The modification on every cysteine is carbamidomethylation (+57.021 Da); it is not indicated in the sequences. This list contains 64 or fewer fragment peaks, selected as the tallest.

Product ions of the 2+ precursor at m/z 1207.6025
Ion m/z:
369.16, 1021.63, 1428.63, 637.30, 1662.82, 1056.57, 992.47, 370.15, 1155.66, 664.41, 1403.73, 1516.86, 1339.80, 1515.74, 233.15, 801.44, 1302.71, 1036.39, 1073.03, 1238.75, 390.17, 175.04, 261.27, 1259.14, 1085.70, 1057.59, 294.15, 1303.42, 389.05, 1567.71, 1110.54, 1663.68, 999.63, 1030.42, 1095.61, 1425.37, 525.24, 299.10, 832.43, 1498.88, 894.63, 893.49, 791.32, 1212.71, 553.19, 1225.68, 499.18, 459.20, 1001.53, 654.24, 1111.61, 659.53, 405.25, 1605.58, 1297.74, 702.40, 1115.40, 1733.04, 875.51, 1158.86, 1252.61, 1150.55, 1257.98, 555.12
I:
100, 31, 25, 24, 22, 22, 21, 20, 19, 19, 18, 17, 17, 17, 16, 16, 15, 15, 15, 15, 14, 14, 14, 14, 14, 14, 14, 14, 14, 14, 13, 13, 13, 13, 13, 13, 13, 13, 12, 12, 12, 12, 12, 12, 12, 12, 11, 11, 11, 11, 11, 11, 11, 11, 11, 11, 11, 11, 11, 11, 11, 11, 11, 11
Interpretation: FLEYETDLTFVGVVGM[Oxidation]LDPPR [secure, 99%]
Intensity explained: 39% | Protein: Sarcoplasmic/endoplasmic reticulum calcium ATPase 1 (ATP2A1, O14983) | Residues: 584-604 | Taxon: Homo sapiens | Precursor neutral mass: 2413.190 Da
Fragment assignments: [(175.04, "y1"), (233.15, "a2"), (261.27, "b2"), (369.16, "y3"), (370.15, "y3 iso1"), (390.17, "b3"), (525.24, "a4"), (553.19, "b4"), (654.24, "a5"), (664.41, "b5-H2O"), (702.40, "y13++"), (801.44, "y7"), (999.63, "y9"), (1056.57, "y10"), (1057.59, "y10 iso1"), (1155.66, "y11"), (1302.71, "y12"), (1403.73, "y13"), (1516.86, "y14"), (1733.04, "y16")]

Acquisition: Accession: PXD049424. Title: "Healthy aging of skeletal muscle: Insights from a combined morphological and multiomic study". Source species: Homo sapiens. Conditions of this sample: material: skeletal muscle biopsy; clinical group: healthy (no neuromuscular disorder); extract: whole tissue protein lysate, tryptic digest. Protein digestion was performed with trypsin. MS instrument: Orbitrap Fusion Lumos | fragmentation: HCD. Fragment tolerance: 0.5 m/z.